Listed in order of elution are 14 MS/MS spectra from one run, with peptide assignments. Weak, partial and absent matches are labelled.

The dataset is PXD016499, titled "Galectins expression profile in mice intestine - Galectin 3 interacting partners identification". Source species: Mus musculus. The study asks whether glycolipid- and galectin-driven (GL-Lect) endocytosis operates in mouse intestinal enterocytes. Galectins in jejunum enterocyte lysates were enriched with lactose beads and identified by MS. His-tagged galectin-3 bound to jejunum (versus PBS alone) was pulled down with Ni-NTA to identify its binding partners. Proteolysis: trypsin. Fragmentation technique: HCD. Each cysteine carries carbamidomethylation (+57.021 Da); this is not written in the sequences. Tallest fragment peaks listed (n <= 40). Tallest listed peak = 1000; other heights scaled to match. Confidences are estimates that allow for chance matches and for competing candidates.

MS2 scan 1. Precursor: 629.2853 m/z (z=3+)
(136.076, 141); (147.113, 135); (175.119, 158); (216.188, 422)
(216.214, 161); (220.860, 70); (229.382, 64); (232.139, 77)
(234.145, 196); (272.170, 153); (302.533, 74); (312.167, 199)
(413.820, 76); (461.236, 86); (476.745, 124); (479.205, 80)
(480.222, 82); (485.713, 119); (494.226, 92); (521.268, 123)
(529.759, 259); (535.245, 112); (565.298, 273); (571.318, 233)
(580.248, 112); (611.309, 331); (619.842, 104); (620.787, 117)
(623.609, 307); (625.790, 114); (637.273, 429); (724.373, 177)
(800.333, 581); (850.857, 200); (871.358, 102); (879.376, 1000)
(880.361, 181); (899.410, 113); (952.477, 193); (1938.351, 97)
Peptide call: KGGCNRGEQVYGTCSGR (confidence 99%)
Modifications: only the fixed ones; Order not fixed by the main ion series: G3-Q9, C14-S15
Peaks accounted for: 136.076 immonium Y, 175.119 y1, 232.139 y2, 479.205 y4, 485.713 b9-NH3^2+, 494.226 b9^2+, 535.245 b10-NH3^2+, 580.248 y5, 623.609 parent-NH3^3+, 637.273 y6, 800.333 y7, 850.857 y15^2+, 879.376 y16^2+, 899.410 y8

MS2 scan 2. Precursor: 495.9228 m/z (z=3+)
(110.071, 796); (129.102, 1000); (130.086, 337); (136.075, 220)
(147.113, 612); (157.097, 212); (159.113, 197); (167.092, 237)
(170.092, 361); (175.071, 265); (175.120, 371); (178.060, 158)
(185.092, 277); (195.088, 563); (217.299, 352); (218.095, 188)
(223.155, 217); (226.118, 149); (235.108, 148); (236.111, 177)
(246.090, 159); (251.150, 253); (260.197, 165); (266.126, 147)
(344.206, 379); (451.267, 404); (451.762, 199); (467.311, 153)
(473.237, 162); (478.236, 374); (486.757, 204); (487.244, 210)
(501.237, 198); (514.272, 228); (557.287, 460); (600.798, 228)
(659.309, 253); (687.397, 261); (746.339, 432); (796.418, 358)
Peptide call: DSQKPQDPDKLSK (confidence 90%)
Modifications: none; Taxon: Mus musculus; Order not fixed by the main ion series: D1-K4, P5-D7, P8-S12
Peaks accounted for: 129.102 y1-H2O, 130.086 y1-NH3, 147.113 y1, 175.071 a2, 344.206 y6^2+, 514.272 y9^2+, 687.397 y6

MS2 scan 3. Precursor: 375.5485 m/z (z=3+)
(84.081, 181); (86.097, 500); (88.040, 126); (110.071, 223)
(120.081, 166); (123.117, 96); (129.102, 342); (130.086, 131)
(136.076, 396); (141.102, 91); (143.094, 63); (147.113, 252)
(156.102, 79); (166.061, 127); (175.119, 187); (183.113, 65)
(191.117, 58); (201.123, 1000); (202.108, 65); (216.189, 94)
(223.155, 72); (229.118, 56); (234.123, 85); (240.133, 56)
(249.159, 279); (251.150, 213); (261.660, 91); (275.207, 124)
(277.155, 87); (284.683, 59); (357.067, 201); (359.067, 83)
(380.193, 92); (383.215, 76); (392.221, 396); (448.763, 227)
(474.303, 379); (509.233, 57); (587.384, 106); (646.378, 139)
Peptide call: DIIHELEKK (confidence 99%)
Modifications: none; Taxon: Mus musculus; Order not fixed by the main ion series: D1-I2, E5-E7
Peaks accounted for: 84.081 immonium K-NH3, 86.097 immonium L/I, 88.040 a1, 110.071 immonium H, 129.102 y1-H2O, 130.086 y1-NH3, 147.113 y1, 201.123 a2, 223.155 int. IH-CO, 229.118 b2, 240.133 b4^2+, 251.150 int. IH, 275.207 y2, 380.193 int. IHE, 383.215 y6-H2O^2+, 392.221 y6^2+, 448.763 y7^2+, 509.233 int. HELE, 646.378 y5

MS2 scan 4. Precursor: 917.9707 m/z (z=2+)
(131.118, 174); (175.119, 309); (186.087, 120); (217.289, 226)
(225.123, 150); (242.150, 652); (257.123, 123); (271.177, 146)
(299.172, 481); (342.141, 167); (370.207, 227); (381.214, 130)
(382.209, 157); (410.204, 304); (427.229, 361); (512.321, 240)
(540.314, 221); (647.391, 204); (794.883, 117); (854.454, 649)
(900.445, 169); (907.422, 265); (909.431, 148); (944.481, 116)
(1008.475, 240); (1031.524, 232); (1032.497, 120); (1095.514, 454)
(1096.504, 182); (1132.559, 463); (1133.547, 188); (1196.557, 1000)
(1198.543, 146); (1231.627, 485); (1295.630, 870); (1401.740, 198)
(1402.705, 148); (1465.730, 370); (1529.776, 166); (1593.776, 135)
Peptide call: LQQGIVTSTTQQM[Oxidation]IDR (confidence 99%)
Modifications: oxidation on M13; Taxon: Mus musculus; Order not fixed by the main ion series: L1-Q2, T10-D15
Peaks accounted for: 175.119 y1, 186.087 int. QG, 225.123 b2-NH3, 242.150 b2, 257.123 int. QQ, 299.172 int. QGI, 370.207 b3, 410.204 b4-NH3, 427.229 b4, 512.321 a5, 540.314 b5, 907.422 y7, 944.481 y8-CH4SO, 1008.475 y8, 1095.514 y9, 1132.559 y10-CH4SO, 1196.557 y10, 1231.627 y11-CH4SO, 1295.630 y11, 1401.740 y13-CH4SO, 1465.730 y13, 1593.776 y14

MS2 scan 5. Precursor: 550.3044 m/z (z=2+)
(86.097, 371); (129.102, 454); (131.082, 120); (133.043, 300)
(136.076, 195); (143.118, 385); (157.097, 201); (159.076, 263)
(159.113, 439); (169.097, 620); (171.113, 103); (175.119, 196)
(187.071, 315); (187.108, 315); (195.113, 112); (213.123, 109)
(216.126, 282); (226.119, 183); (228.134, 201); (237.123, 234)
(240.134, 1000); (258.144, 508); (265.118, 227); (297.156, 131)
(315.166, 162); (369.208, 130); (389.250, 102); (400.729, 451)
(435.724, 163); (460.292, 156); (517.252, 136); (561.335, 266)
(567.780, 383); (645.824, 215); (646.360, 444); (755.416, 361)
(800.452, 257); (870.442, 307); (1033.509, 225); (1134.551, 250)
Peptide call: GELPQVEVTK (confidence 60%); or other (confidence 40%)
Peaks accounted for: 86.097 immonium L/I, 129.102 y1-H2O, 159.076 a2, 187.071 b2, 400.729 y7^2+, 800.452 y7

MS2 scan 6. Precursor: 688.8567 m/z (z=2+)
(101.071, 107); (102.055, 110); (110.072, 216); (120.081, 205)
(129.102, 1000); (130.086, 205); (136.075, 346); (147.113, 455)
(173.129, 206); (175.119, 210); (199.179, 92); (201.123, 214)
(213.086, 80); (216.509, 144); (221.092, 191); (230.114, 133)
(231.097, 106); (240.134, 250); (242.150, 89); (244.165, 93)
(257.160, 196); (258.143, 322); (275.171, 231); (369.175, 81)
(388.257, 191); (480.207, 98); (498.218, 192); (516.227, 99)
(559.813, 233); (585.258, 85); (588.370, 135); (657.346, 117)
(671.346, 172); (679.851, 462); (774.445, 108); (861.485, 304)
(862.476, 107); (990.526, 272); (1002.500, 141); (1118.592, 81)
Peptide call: EEKESWSLLQK (confidence 99%)
Modifications: none; Taxon: Mus musculus; Order not fixed by the main ion series: S7-L8
Peaks accounted for: 101.071 immonium Q, 102.055 a1, 129.102 y1-H2O, 130.086 y1-NH3, 147.113 y1, 173.129 int. SL-CO, 201.123 int. SL, 231.097 a2, 242.150 int. LQ, 257.160 y2-H2O, 258.143 y2-NH3, 275.171 y2, 369.175 b3-H2O, 388.257 y3, 498.218 b4-H2O, 516.227 b4, 559.813 y9^2+, 585.258 b5-H2O, 588.370 y5, 679.851 parent-H2O^2+, 774.445 y6, 861.485 y7, 990.526 y8

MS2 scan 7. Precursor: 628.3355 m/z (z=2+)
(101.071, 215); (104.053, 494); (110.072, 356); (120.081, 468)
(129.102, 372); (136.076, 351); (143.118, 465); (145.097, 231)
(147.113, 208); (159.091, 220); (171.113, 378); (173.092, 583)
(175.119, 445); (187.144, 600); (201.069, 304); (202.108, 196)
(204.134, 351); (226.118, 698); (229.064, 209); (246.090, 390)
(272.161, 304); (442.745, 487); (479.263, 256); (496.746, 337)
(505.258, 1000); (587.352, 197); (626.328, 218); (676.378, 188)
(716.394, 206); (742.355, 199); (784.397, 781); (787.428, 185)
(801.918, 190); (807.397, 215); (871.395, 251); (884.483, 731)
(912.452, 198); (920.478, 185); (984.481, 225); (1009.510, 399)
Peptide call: GLSNPAEVEALR (confidence 99%)
Modifications: none; Taxon: Mus musculus; Order not fixed by the main ion series: G1-L2, S3-N4, V8-L11
Peaks accounted for: 143.118 a2, 171.113 b2, 175.119 y1, 442.745 y8^2+, 587.352 y5, 716.394 y6, 787.428 y7, 884.483 y8
Probable co-eluting peptide: MNPQSAFFQGK (2+, m/z 627.80): 147.113 y1, 204.134 y2, 246.090 b2, 479.263 y4, 626.328 y5, 784.397 y7, 912.452 y8, 1009.510 y9

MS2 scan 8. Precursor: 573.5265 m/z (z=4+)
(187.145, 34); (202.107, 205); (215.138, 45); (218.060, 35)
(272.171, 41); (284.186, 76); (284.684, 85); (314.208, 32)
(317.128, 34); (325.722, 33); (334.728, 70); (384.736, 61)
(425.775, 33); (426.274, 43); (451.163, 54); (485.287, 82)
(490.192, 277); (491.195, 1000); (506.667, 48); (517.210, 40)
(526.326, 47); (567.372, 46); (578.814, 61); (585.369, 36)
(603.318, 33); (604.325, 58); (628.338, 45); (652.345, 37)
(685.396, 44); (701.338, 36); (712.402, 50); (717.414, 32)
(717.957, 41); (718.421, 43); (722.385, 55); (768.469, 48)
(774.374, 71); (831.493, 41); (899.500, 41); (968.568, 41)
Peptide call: CGVEMLSLHDAENIGKENFK (confidence 60%); or other (confidence 40%)
Peaks accounted for: 218.060 b2, 317.128 b3, 701.338 y12^2+, 722.385 y6

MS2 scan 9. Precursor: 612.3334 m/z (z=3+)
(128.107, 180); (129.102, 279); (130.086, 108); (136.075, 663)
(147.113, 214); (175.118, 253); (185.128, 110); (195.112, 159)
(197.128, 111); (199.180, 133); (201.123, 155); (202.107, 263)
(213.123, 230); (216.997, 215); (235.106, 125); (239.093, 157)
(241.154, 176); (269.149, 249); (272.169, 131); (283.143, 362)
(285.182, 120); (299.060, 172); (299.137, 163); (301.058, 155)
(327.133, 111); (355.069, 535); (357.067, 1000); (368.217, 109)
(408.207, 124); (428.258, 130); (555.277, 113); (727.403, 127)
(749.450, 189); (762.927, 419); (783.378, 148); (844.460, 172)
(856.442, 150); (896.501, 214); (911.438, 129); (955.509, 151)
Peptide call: FYAFGRVFSGVVSTGLK (confidence 90%)
Modifications: none; Taxon: Mus musculus; Order not fixed by the main ion series: F4-L16
Peaks accounted for: 129.102 y1-H2O, 130.086 y1-NH3, 136.075 immonium Y, 147.113 y1, 201.123 y4-NH3^2+, 283.143 a2, 727.403 y14^2+, 762.927 y15^2+, 844.460 y16^2+

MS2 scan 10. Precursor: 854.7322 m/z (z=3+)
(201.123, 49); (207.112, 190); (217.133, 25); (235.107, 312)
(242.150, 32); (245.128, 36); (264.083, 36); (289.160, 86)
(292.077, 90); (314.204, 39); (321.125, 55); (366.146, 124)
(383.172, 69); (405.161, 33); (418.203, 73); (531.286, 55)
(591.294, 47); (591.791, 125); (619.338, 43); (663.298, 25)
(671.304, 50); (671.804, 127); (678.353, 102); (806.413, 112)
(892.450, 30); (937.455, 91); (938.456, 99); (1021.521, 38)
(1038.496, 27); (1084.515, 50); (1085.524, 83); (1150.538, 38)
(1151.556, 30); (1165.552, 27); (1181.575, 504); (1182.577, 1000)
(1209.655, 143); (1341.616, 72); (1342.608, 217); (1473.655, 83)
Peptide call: LQEFQNFEQTFEECISQSAVK (confidence 60%); or other (confidence 40%)
Peaks accounted for: 242.150 b2, 619.338 y6, 892.450 y8, 1150.538 y10
Probable co-eluting peptide: AYMCPFMQFIEGGR (2+, m/z 853.88): 235.107 b2, 289.160 y3, 366.146 b3, 418.203 y4, 531.286 y5, 678.353 y6, 806.413 y7, 937.455 y8, 1181.575 y10, 1341.616 y11

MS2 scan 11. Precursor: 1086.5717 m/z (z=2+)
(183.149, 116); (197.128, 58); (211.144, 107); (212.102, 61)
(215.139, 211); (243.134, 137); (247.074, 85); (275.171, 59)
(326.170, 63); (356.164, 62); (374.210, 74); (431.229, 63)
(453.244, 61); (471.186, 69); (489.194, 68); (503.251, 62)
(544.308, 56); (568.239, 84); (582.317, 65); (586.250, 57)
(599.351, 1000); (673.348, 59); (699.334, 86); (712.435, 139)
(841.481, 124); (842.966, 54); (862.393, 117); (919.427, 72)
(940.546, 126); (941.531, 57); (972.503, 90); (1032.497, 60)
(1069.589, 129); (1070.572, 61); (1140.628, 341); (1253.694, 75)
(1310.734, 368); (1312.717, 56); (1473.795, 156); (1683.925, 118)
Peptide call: EIMDPLYGIAEVEIPNIQK (confidence 99%)
Modifications: none; Taxon: Mus musculus; Order not fixed by the main ion series: E1-I2, M3-D4, P15-I17, Q18-K19
Peaks accounted for: 183.149 int. PL-CO, 211.144 int. PL, 212.102 int. PN, 215.139 a2, 243.134 b2, 247.074 int. MD, 275.171 y2, 326.170 int. DPL, 356.164 b3-H2O, 374.210 int. PLY, 431.229 int. PLYG, 453.244 int. PNIQ, 471.186 b4-H2O, 489.194 b4, 544.308 int. PLYGI, 568.239 b5-H2O, 582.317 y5-NH3, 586.250 b5, 599.351 y5, 699.334 b6, 712.435 y6, 841.481 y7, 862.393 b7, 919.427 b8, 940.546 y8, 1032.497 b9, 1069.589 y9, 1140.628 y10, 1253.694 y11, 1310.734 y12, 1473.795 y13, 1683.925 y15

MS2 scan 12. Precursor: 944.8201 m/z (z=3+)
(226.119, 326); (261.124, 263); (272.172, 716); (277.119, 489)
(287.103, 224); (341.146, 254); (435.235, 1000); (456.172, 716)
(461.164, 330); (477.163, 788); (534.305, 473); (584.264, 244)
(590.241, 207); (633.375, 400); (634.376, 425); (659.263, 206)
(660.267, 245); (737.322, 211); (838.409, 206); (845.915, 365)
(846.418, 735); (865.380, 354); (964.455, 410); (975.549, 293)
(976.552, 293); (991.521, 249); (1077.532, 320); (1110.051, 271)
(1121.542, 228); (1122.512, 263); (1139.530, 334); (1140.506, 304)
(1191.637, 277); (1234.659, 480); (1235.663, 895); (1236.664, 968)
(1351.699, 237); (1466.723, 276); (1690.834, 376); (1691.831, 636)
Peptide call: IGEQALQSSTSQILGEILVQMSDTQR (confidence 60%); or other (confidence 40%)
Peaks accounted for: 737.322 y6, 865.380 y7, 964.455 y8, 1077.532 y9

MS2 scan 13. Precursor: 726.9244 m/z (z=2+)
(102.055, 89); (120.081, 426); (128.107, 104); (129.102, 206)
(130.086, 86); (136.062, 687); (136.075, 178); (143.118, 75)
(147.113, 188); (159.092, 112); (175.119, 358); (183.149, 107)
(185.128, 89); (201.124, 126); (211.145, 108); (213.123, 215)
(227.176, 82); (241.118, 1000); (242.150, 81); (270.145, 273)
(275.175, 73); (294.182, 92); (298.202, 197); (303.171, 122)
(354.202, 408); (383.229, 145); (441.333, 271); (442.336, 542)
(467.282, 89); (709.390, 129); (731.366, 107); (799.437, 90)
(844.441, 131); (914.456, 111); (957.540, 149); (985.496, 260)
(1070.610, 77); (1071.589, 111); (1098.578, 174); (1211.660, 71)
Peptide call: ATPLLESRPDLLK (confidence 90%)
Modifications: none; Taxon: Mus musculus; Order not fixed by the main ion series: A1-P3, E6-L12
Peaks accounted for: 102.055 immonium E, 129.102 y1-H2O, 130.086 y1-NH3, 147.113 y1, 242.150 a3, 270.145 b3, 383.229 b4, 957.540 y8

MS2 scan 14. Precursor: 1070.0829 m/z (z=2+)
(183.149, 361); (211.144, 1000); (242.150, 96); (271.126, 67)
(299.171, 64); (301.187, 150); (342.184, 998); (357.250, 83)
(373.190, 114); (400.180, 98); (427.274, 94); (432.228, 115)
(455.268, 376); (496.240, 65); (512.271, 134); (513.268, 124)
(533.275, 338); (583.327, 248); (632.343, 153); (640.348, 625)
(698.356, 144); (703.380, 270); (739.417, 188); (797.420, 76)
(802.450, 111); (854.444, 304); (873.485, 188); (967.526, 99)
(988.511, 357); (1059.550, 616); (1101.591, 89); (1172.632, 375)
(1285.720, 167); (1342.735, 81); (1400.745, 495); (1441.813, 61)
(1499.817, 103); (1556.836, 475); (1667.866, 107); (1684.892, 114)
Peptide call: AVQHFYNIKLEGKVPMHK (confidence 90%)
Modifications: none; Taxon: Mus musculus; Order not fixed by the main ion series: A1-Q3, H4-F5, Y6-K9, L10-G12, K13-V14, P15-K18
Peaks accounted for: 299.171 b3, 512.271 y4, 739.417 y6, 988.511 b17-NH3^2+, 1101.591 b9, 1400.745 b12, 1556.836 y13